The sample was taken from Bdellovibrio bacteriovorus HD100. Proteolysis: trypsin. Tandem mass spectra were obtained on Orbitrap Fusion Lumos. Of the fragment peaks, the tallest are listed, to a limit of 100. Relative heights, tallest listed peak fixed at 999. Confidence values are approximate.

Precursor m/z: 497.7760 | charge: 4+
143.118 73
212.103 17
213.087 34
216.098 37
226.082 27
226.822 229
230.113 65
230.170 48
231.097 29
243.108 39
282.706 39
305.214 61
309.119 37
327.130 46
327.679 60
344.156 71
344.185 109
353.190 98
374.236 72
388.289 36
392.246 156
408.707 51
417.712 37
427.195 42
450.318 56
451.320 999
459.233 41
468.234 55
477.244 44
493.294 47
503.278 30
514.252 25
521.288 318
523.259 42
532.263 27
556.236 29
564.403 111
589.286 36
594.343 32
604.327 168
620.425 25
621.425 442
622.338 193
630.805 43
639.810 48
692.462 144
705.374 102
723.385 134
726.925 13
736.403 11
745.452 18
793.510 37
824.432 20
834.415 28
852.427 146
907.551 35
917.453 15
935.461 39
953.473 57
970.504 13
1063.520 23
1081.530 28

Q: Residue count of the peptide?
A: 13 residues.

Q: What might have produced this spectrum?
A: [TMTpro]-SETTETQNTAGLK[TMTpro]
Probability: 99%

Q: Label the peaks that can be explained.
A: y(1) +K[TMTpro] (451.320); y(2) +L (564.403); y(2)++ (282.706); y(3) +G (621.425); y(4) +A (692.462); y(5) +T (793.510); y(6) +N (907.551); b(1) +[TMTpro]-S (392.246); b(2) +E (521.288); b(3) +T (622.338); b(4) +T (723.385); b(5) +E (852.427); b(6) +T (953.473); b(7) +Q (1081.530); b(2)-H2O (503.278); b(3)-H2O (604.327); b(4)-H2O (705.374); b(5)-H2O (834.415); b(6)-H2O (935.461); b(7)-H2O (1063.520); a(2) (493.294); a(3) (594.343); a(5) (824.432); internal TQ-H2O (212.103); internal ET-H2O (213.087); internal NT (216.098); internal TQ (230.113); internal ET (231.097); internal QN (243.108); internal TQN (344.156); whole tag (305.214)

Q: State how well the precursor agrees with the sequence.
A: Calculated m/z 497.7753 implies an error of +1.5 ppm.